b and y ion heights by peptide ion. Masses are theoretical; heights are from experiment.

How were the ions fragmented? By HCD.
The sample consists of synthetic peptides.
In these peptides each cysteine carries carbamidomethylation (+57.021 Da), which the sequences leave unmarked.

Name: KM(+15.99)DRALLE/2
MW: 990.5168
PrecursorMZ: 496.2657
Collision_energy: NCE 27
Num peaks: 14
148.060 340 y1
261.145 340 y2
276.138 30 b2
309.655 10 b5^2
366.197 350 b6^2
391.165 20 b3
422.739 999 b7^2
547.266 30 b4
601.367 80 y5
618.303 30 b5
716.394 320 y6
731.387 350 b6
844.471 230 b7
863.429 579 y7

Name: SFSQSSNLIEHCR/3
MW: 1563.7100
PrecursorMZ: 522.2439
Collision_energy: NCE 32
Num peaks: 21
175.119 160 y1
235.108 380 b2
236.608 40 y3^2
301.129 30 y4^2
322.140 50 b3
335.150 170 y2
357.671 40 y5^2
414.213 30 y6^2
471.235 90 y7^2
472.209 450 y3
514.751 140 y8^2
558.267 539 y9^2
601.251 709 y4
622.296 110 y10^2
665.812 999 y11^2
714.335 490 y5
739.346 30 y12^2
827.419 160 y6
941.462 120 y7
1028.494 140 y8
1115.526 300 y9

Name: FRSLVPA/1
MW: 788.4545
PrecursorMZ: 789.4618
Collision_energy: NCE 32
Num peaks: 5
187.108 699 y2
304.177 360 b2
391.209 190 b3
504.293 320 b4
603.361 999 b5

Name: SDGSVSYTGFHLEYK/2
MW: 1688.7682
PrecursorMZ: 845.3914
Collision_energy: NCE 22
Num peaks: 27
147.113 90 y1
203.066 20 b2
260.088 60 b3
310.176 310 y2
347.120 160 b4
439.219 150 y3
446.188 190 b5
533.220 90 b6
552.303 130 y4
622.801 90 y10^2
672.335 170 y11^2
689.362 150 y5
696.284 60 b7
715.851 100 y12^2
744.362 639 y13^2
797.331 70 b8
801.875 50 y14^2
893.452 340 y7
994.499 529 y8
1001.421 50 b10
1138.480 90 b11
1157.563 360 y9
1244.595 999 y10
1251.564 120 b12
1343.663 140 y11
1380.607 240 b13
1543.670 110 b14

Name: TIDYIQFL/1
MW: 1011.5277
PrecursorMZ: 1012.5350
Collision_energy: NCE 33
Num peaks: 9
132.102 140 y1
215.139 270 b2
279.170 70 y2
330.166 999 b3
407.229 60 y3
493.229 490 b4
606.313 90 b5
734.372 20 b6
881.440 20 b7

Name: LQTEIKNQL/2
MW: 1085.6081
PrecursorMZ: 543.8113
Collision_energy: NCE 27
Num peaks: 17
132.102 40 y1
242.150 709 b2
260.160 50 y2
343.198 80 b3
374.203 50 y3
414.235 30 b7^2
423.240 40 y7^2
478.264 200 b8^2
487.269 50 y8^2
502.298 220 y4
585.324 40 b5
615.382 210 y5
744.425 120 y6
827.462 100 b7
845.473 999 y7
955.521 50 b8
973.531 30 y8

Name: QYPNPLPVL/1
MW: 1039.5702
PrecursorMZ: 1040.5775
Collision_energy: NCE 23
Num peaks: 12
292.129 20 b2
328.223 150 y3
389.182 20 b3
503.225 50 b4
538.360 310 y5
600.278 30 b5
652.403 20 y6
713.362 779 b6
749.456 999 y7
810.414 20 b7
909.483 160 b8
912.519 50 y8

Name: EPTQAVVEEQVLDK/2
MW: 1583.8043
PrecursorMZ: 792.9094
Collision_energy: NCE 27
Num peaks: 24
147.113 60 y1
227.103 30 b2
262.140 160 y2
375.224 180 y3
456.209 30 b4
474.292 90 y4
480.256 10 y8^2
527.246 80 b5
602.351 80 y5
626.314 70 b6
629.338 20 y11^2
679.862 10 y12^2
725.383 40 b7
728.388 60 y13^2
731.393 160 y6
854.425 20 b8
860.436 500 y7
959.504 999 y8
983.468 20 b9
1058.573 699 y9
1129.610 519 y10
1210.595 10 b11
1257.668 90 y11
1358.716 100 y12

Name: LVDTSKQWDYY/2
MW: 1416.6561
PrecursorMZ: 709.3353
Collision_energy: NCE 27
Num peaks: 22
182.081 549 y1
213.160 819 b2
328.187 260 b3
345.145 619 y2
429.234 90 b4
460.171 20 y3
479.753 20 b8^2
516.266 50 b5
537.267 220 b9^2
618.798 60 b10^2
644.361 80 b6
646.251 40 y4
772.420 250 b7
774.309 70 y5
902.404 150 y6
958.499 180 b8
989.436 220 y7
1073.526 999 b9
1090.484 230 y8
1205.511 899 y9
1236.589 150 b10
1304.579 90 y10

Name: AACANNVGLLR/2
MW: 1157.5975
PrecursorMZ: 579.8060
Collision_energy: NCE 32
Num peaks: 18
143.081 180 b2
175.119 310 y1
288.203 230 y2
303.112 430 b3
374.149 40 b4
401.287 100 y3
458.309 999 y4
488.192 20 b5
508.769 200 y9^2
544.287 20 y10^2
557.377 340 y5
602.235 30 b6
671.420 360 y6
701.304 30 b7
785.463 879 y7
856.500 859 y8
1016.531 310 y9
1087.568 10 y10

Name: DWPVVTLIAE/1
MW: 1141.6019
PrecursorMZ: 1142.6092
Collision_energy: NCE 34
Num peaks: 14
148.060 30 y1
219.098 70 y2
302.114 919 b2
332.182 70 y3
399.166 959 b3
445.266 20 y4
498.235 999 b4
546.313 20 y5
597.303 509 b5
698.351 320 b6
811.435 210 b7
841.503 20 y8
924.519 110 b8
995.556 30 b9

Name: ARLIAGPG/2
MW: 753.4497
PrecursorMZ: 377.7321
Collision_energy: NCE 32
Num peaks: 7
173.092 829 y2
228.146 140 b2
230.114 150 y3
341.230 90 b3
454.314 180 b4
525.351 210 b5
582.372 999 b6